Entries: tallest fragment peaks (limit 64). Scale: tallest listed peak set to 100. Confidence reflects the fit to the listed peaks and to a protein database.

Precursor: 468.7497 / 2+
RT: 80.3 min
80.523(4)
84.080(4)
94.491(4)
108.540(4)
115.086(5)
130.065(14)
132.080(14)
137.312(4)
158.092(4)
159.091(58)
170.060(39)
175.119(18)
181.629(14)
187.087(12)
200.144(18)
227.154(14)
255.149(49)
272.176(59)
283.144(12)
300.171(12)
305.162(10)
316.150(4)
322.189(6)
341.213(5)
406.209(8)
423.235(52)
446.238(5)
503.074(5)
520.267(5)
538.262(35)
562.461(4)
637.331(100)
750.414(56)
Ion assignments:
- y(1) +R, 175.119
- y(2) +F, 322.189
- y(3) +T, 423.235
- y(4) +D, 538.262
- y(5) +V, 637.331
- y(6) +L, 750.414
- b(2) +WL, 300.171
- y(1)-NH3, 158.092
- y(2)-NH3, 305.162
- y(3)-NH3, 406.209
- a(2), 272.176
- int(VDT), 316.150
- imm. W, 159.091
Suggested sequence: WLVDTFR, secure
Precursor error: -1.8 ppm; Matched intensity: 64%; Backbone bonds with an ion: 6 of 6; Measured neutral mass: 935.485 Da; Stretches of unproven order: none

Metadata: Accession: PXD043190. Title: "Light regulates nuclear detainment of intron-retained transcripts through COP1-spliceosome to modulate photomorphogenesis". Taxonomy: Arabidopsis thaliana. Experimental condition: genotype: DCS2 overexpression (YFP tag); treatment: immunoprecipitation bait DCS2 (YFP tag). The peptides result from digestion with trypsin. The mass spectrometer used was Orbitrap Fusion, with HCD as the fragmentation method.